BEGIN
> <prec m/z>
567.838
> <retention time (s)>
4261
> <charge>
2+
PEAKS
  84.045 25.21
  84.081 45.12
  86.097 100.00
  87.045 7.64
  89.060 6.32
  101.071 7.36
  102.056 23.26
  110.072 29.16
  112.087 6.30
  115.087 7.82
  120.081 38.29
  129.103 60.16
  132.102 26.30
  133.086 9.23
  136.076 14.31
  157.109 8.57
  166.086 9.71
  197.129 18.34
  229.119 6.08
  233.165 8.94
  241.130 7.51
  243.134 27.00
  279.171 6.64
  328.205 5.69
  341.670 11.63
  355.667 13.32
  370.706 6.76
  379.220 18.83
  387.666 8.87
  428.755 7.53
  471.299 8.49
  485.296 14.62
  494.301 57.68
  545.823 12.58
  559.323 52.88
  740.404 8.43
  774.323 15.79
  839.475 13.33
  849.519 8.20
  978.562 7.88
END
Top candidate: RETLTRVLF (0.99)
PTMs: none
Formula: C51H87N15O14
Theoretical neutral mass: 1133.6557 Da
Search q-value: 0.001
Protein match: Actin-related protein 10 (ACTR10, Q9NZ32)
Position in protein: 102-110
Protein's organism: Homo sapiens
Order not shown by the fragments: T3-R6
Peak annotations: immonium E-H2O 84.045 | immonium L/I 86.097 | immonium E 102.056 | immonium R-NH3 112.087 | immonium F 120.081 | y1 166.086 | y2 279.171 | b6-NH3++ 370.706 | b6++ 379.220 | b7++ 428.755 | b8++ 485.296 | precursor-NH3++ 559.323 | b6-NH3 740.404 | b7-NH3 839.475 | y7 849.519 | y8 978.562

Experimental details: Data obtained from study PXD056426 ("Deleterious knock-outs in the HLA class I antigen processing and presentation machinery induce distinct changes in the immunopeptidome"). The biological material was derived from Homo sapiens. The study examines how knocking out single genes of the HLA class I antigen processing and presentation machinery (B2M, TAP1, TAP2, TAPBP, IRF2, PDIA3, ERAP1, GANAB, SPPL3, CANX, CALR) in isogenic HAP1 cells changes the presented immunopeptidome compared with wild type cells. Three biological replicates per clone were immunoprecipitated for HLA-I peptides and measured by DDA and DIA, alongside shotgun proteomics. Recorded for this sample: strain: HAP1; material: cultured cells; extract: HLA class I immunopeptides (W6/32 immunoprecipitation). These are peptides measured without any protease digest. Tandem mass spectra were obtained on Q Exactive HF by means of HCD fragmentation.